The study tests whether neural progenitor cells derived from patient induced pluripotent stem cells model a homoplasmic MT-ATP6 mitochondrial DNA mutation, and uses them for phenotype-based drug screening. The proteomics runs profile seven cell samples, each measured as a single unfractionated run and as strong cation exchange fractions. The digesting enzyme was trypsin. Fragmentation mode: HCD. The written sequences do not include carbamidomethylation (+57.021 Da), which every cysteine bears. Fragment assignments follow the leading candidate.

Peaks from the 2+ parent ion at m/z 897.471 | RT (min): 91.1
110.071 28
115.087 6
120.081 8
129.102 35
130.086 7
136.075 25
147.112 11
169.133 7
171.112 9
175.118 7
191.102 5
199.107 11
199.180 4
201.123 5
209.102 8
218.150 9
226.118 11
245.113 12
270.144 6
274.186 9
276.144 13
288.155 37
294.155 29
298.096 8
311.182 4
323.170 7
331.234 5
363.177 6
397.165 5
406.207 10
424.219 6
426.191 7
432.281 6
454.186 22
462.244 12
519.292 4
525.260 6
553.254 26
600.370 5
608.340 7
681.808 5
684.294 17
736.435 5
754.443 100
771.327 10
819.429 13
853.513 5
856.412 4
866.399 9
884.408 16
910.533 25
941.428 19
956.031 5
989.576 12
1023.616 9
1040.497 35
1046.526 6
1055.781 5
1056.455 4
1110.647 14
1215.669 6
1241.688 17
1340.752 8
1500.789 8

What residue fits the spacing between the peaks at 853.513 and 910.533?
Spacing 57.020 -> glycine (G), residue mass 57.021.

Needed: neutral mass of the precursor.
It is 1792.927 Da, since (m/z − 1.00728) × 2 gives that value.

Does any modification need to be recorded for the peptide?
Negative.

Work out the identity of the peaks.
y1 (147.11); y2 (218.15); y3 (331.23); y4 (432.28); y6 (600.37); y8 (754.44); y9 (853.51); y10 (910.53); y11 (1023.62); y12 (1110.65); y13 (1241.69); y14 (1340.75); y15 (1500.79); y16++ (819.43); b3 (294.16); b4 (454.19); b5 (553.25); b6 (684.29); b7 (771.33); b8 (884.41); b9 (941.43); b10 (1040.50); y1-NH3 (130.09); y2-NH3 (201.12); y8-H2O (736.44); b3-H2O (276.14); b8-H2O (866.40); a2 (129.10); a4 (426.19); a5 (525.26); a8 (856.41); internal LG (171.11); internal GPA (226.12); internal PAT (270.14); internal HC (298.10); internal PGPA (323.17); internal VHC (397.17); internal PGPAT (424.22); immonium H (110.07)

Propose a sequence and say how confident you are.
GVHCVMSLGVPGPATLAK
Posterior probability: 99%

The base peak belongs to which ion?
Peak m/z 754.443 -> y8: the last 8 residues (PGPATLAK), charge 1+.

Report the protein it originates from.
FLYWCH family member 2 (FLYWCH2, Q96CP2), residues 61 to 78.

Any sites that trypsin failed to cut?
Missed sites: 0.

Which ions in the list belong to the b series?
b3, b4, b5, b6, b7, b8, b9 and b10.